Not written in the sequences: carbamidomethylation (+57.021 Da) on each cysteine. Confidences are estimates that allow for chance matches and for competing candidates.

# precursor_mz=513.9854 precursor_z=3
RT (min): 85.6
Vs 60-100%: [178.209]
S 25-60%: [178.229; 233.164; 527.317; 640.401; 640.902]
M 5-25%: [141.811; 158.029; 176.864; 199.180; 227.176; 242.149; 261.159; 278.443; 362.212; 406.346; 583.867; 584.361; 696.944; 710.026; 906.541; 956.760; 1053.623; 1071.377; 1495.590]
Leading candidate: FLLLFTFLKKNR - fairly confident
Modifications: none
Molecular formula: C77H122N18O15
Intensity explained: 42%
Bond coverage: 4 of 11
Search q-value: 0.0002
From protein: ATP-dependent RNA helicase DDX18 (DDX18, Q9NVP1)
Interpreted peaks: {"640.902": "y(10)²⁺ isotope", "640.401": "y(10)²⁺", "233.164": "a(2)", "527.317": "y(8)²⁺", "1053.623": "y(8)", "696.944": "y(11)²⁺", "261.159": "b(2)", "583.867": "y(9)²⁺"}

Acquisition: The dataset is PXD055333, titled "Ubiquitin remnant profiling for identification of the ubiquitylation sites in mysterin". The sample was obtained from Homo sapiens. Conditions of this sample: strain: HEK293T; material: cells; genotype: mysterin RING finger mutant (H4014N) overexpression; extract: K-ε-GG ubiquitin remnant peptide enrichment. Peptides were produced with trypsin as the protease. Fragment spectra were generated by HCD and measured on Orbitrap Fusion Lumos.